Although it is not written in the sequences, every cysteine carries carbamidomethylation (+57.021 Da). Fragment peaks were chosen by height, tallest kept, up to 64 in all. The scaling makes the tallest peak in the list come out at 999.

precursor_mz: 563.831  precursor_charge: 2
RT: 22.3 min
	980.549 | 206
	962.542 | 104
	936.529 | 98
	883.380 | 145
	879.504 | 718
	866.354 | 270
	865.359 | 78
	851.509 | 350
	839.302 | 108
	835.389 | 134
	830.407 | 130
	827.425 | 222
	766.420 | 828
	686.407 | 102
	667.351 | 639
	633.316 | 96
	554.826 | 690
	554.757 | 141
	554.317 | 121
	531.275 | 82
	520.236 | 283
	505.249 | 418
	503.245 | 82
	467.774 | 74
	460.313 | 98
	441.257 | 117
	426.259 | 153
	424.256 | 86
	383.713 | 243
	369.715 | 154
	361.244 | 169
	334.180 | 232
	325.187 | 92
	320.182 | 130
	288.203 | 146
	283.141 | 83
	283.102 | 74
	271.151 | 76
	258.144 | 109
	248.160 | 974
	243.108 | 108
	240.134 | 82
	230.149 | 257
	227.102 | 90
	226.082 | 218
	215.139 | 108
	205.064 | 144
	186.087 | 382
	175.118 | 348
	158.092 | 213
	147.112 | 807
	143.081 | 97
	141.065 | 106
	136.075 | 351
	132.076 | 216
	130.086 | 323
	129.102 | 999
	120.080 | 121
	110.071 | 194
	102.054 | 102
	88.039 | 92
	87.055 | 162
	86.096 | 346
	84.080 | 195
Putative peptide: NRK[Acetyl]PEVITK
Match confidence: leaning
Not ruled out: [Acetyl]-NRKPEVITK, doubtful
Same sequence; the site is what is uncertain.
Neutral mass: 1125.647 Da
Peak assignments (best match):
y1-H2O 129.102
y2 248.160
b6 766.420
y1 147.112
b7 879.504
prec-H2O++ 554.826
b5 667.351
a7 851.509
imm. L/I 86.096
y1-NH3 130.086
y2-H2O 230.149
b6++ 383.713
b5++ 334.180
b8 980.549
imm. K-NH3 84.080
y3 361.244
a1 87.055
b3 441.257
int. IT 215.139
b8-H2O 962.542
imm. E 102.054
y6 686.407
y4 460.313
int. PE 227.102
b2 271.151

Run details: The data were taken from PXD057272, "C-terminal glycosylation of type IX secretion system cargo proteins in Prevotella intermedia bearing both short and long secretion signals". Source species: Prevotella intermedia ATCC 25611 = DSM 20706. The proteins were cleaved with trypsin. The spectra were recorded on Orbitrap Fusion Lumos.